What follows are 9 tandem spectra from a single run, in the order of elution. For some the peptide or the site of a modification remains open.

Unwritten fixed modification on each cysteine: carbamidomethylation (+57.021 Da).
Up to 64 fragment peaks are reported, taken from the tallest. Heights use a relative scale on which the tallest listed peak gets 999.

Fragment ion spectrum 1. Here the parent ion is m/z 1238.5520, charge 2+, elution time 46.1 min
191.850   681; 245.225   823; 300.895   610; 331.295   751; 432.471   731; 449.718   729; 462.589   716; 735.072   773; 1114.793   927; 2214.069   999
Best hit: unidentified
Measured neutral mass: 2475.089 Da

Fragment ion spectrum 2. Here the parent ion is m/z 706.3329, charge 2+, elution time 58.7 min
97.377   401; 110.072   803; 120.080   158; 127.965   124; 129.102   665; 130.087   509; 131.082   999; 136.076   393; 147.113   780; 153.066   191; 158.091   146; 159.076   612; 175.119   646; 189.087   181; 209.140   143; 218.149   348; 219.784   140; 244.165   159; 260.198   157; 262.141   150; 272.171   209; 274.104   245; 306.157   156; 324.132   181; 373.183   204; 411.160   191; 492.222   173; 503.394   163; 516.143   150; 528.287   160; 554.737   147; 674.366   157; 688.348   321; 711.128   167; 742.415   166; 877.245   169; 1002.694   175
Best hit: SADTSGEHVFYAK
Confidence: 0.70
Measured neutral mass: 1410.651 Da
Peak assignments: {"imm(H)": 110.072, "imm(F)": 120.080, "y1-H2O": 129.102, "y1-NH3": 130.087, "a2": 131.082, "imm(Y)": 136.076, "y1": 147.113, "b2": 159.076, "int(TS)": 189.087, "y2": 218.149, "b3": 274.104, "int(GEH)": 324.132, "int(SGEH)": 411.160}

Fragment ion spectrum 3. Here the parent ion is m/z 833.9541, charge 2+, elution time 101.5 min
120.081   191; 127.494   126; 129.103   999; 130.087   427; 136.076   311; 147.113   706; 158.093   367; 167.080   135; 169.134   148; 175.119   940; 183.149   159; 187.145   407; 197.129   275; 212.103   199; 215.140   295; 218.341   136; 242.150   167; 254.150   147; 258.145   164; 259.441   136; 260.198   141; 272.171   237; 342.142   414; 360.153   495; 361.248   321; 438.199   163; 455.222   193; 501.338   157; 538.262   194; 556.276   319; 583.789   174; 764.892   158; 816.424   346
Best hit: no confident match
Measured neutral mass: 1665.894 Da

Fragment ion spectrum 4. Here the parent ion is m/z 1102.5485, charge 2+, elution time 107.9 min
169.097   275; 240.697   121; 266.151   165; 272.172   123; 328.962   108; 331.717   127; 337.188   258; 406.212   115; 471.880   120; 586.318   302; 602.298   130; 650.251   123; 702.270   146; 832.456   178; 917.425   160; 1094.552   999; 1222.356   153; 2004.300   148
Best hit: MLHAWEVARCFSCRKPR
Confidence: 0.50
Measured neutral mass: 2203.082 Da
Peak assignments: {"y2": 272.172, "b9": 1094.552}

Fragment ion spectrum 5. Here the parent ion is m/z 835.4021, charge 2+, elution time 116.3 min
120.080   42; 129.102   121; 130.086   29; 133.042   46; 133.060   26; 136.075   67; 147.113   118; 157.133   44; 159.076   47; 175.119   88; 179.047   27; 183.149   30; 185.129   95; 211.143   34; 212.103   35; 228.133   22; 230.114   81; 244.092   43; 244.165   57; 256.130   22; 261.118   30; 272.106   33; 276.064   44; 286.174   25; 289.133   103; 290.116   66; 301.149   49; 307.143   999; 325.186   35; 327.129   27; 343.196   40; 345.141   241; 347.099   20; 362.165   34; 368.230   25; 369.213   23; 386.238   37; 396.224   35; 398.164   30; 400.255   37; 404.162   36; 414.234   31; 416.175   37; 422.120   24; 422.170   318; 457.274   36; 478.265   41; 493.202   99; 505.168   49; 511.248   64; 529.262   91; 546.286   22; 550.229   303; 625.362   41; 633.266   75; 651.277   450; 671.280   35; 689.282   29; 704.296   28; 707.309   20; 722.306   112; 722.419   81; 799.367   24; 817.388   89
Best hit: no reliable match
Measured neutral mass: 1668.790 Da

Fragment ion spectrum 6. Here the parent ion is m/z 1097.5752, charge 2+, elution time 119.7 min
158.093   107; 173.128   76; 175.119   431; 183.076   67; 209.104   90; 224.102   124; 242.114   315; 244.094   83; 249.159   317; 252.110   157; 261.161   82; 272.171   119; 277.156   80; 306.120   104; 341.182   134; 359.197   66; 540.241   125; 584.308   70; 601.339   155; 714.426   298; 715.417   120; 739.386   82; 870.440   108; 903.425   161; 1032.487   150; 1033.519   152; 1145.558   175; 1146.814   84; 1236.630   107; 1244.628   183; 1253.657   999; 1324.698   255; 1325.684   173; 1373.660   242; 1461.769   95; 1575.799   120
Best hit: unidentified
Measured neutral mass: 2193.136 Da

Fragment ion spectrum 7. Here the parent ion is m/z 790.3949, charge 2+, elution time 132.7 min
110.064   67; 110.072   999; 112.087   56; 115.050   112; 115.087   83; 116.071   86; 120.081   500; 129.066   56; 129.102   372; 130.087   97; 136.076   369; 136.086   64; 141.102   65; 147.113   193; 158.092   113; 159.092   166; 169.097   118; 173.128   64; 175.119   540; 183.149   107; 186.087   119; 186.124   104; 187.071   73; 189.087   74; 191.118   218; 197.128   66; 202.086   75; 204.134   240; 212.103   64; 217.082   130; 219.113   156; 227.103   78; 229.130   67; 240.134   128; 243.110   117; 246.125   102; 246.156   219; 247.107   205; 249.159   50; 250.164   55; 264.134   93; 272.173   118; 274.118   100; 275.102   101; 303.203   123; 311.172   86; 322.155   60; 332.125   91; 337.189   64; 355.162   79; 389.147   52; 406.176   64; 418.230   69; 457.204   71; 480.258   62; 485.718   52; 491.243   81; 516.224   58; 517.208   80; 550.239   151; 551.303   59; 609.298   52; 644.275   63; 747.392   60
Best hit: QYGGQLWSELDVGK
Confidence: 0.90
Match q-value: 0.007
Measured neutral mass: 1578.775 Da
Residues the ladder does not order: Q1-G4, Q5-W7, S8-L10
Peak assignments: {"y1-H2O": 129.102, "y1-NH3": 130.087, "imm(Y)": 136.076, "y1": 147.113, "imm(W)": 159.092, "y2-H2O": 186.124, "y2": 204.134, "int(GGQ)": 243.110, "a2": 264.134, "b2-H2O": 274.118, "b2-NH3": 275.102, "y3": 303.203, "b3-NH3": 332.125, "b4-NH3": 389.147, "b4": 406.176, "y4": 418.230, "b5-H2O": 516.224, "b5-NH3": 517.208, "y7": 747.392}

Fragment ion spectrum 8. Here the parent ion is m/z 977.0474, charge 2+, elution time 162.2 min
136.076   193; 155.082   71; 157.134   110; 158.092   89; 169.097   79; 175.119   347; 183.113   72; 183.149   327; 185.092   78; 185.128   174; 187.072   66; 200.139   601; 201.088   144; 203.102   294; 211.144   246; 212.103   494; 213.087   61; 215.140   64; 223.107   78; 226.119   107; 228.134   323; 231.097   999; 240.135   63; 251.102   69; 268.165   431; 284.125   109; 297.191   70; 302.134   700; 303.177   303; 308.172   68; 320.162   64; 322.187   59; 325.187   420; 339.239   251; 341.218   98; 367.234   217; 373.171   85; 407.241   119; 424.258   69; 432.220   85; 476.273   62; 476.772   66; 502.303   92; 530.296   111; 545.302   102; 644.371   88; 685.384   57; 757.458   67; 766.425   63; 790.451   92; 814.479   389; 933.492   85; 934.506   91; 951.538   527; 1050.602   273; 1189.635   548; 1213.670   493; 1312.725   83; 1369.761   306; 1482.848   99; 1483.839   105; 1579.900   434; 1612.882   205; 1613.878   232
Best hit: NIIPNLVPGAVIQSNTFR
Confidence: 0.40
Measured neutral mass: 1952.080 Da
Peak assignments: {"y1-NH3": 158.092, "y1": 175.119, "a2": 200.139, "b2": 228.134, "y2": 322.187, "b3": 341.218, "y11": 1189.635, "y15": 1612.882, "y15+i": 1613.878}

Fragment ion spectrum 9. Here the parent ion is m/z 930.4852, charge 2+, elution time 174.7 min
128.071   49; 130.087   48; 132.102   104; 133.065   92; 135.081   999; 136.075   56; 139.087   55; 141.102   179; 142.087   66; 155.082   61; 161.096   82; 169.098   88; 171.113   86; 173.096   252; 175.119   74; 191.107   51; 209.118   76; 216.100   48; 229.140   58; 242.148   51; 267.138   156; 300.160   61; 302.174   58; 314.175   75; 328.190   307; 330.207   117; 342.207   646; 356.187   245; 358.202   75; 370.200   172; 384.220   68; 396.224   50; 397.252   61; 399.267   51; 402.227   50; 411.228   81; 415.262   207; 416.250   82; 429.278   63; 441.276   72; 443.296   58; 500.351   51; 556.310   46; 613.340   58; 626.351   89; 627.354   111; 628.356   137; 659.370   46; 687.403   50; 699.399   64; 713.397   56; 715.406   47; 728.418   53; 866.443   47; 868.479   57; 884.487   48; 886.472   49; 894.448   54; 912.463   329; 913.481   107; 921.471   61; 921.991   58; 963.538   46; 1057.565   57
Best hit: no confident match
Measured neutral mass: 1858.956 Da

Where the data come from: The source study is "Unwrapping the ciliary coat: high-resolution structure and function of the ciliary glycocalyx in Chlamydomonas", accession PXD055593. The biological source of the sample is Chlamydomonas reinhardtii. The study characterises the ciliary glycocalyx of Chlamydomonas reinhardtii, whose main component is the mucin-like glycoprotein FMG1B, using cryo-EM, cryo-ET and proteomics, and compares wild type with fmg1b and fmg1a-fmg1b mutants. The runs deposited here are in-source CID LC-MS/MS analyses of isolated cilia from the wild-type strain, used to identify N-glycosites of FMG1B. Protein cleavage by trypsin. Acquired on Q Exactive HF with HCD.